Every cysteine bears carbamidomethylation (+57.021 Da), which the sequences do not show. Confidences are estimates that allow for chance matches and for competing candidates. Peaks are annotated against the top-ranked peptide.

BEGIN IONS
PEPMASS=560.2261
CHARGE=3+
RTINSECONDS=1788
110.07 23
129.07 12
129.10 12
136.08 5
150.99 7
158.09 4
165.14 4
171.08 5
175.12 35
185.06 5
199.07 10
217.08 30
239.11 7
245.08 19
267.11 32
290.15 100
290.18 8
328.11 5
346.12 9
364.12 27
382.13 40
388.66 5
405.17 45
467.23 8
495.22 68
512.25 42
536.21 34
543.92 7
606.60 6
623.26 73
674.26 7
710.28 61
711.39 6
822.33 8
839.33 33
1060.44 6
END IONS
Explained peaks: 290.15 (y2), 495.22 (b4), 710.28 (y6), 405.17 (y3), 382.13 (b3), 175.12 (y1), 536.21 (y4), 839.33 (p(2+)), 267.11 (b2), 217.08 (int TD), 364.12 (b3-18), 110.07 (H immonium), 245.08 (int ED), 199.07 (int TD-18), 822.33 (b7-17), 467.23 (a4), 239.11 (a2), 158.09 (y1-17)
Rank 1: HEDLQTDESSMDDR selected as M+1 [probable, 90%]
Modified residues: none; Monoisotopic mass: 1676.6584 Da; Intensity explained: 72%; Taxon: Homo sapiens; Neutral mass: 1677.656 Da (M+1 peak)

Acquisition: The sample analysed here came from Homo sapiens. Proteins were proteolysed with trypsin. Fragmentation mode: HCD.